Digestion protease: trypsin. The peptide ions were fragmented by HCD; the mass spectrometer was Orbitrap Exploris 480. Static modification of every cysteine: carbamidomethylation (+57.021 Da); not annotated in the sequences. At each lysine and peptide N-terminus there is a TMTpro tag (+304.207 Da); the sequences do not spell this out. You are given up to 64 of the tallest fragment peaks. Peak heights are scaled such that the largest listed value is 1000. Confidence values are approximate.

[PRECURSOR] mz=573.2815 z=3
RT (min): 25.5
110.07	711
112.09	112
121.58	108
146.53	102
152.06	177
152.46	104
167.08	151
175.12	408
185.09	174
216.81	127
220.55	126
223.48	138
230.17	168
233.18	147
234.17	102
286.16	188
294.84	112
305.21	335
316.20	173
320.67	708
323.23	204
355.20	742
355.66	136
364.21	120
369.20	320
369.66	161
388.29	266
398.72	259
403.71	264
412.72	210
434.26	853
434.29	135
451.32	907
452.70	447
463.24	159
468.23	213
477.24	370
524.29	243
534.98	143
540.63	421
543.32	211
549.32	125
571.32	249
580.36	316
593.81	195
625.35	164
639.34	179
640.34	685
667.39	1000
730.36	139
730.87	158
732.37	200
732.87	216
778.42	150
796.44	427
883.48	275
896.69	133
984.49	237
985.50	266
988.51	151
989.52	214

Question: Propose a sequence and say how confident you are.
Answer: EHS[+79.9663]PSESEK
Conf.: secure
Runners-up: n/a

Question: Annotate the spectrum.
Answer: [(667.39, "y3"), (451.32, "y1"), (434.26, "b1"), (110.07, "Imm-H"), (320.67, "b3-H3PO4²⁺"), (640.34, "b3-H3PO4"), (452.70, "b5-H2O²⁺"), (796.44, "y4"), (540.63, "precursor-H3PO4³⁺"), (477.24, "b6-H3PO4²⁺"), (305.21, "whole tag"), (369.20, "b4-H3PO4²⁺"), (580.36, "y2"), (883.48, "y5"), (398.72, "y4²⁺"), (571.32, "b2"), (543.32, "a2"), (412.72, "b5-H3PO4²⁺"), (593.81, "y8-H3PO4²⁺"), (286.16, "b2²⁺"), (185.09, "PS internal"), (369.66, "b3²⁺"), (167.08, "PS-H2O internal"), (778.42, "y4-H2O"), (434.29, "y1-NH3")]

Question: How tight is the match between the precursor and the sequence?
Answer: Calculated m/z 573.2812 implies an error of +0.6 ppm.